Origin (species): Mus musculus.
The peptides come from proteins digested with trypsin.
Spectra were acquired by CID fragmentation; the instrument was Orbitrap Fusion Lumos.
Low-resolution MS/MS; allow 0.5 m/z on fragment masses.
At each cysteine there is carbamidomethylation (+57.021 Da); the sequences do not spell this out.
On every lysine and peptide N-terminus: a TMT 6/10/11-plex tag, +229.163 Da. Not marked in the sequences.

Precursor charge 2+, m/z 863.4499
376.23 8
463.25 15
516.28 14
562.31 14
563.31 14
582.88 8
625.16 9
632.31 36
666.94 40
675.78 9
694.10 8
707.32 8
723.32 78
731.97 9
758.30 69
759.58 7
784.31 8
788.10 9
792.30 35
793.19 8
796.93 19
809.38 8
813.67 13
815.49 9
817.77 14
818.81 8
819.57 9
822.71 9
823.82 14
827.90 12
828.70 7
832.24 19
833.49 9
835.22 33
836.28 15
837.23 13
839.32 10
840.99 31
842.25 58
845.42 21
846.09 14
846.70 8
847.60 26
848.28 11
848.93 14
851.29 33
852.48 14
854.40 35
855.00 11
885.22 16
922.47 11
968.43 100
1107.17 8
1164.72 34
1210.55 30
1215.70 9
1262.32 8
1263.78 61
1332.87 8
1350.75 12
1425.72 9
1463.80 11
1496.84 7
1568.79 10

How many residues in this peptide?
Its length is 13 residues.

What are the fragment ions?
376.23,y3
463.25,y4
562.31,y5
758.30,y7
968.43,b6
1164.72,b8
1263.78,b9
1350.75,b10
1463.80,b11
1332.87,b10-H2O
854.40,parent-H2O++

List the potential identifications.
SFVQNYPVVSIED
P(correct): 98%
Close rivals: none in contention

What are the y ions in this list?
y3, y4, y5 and y7.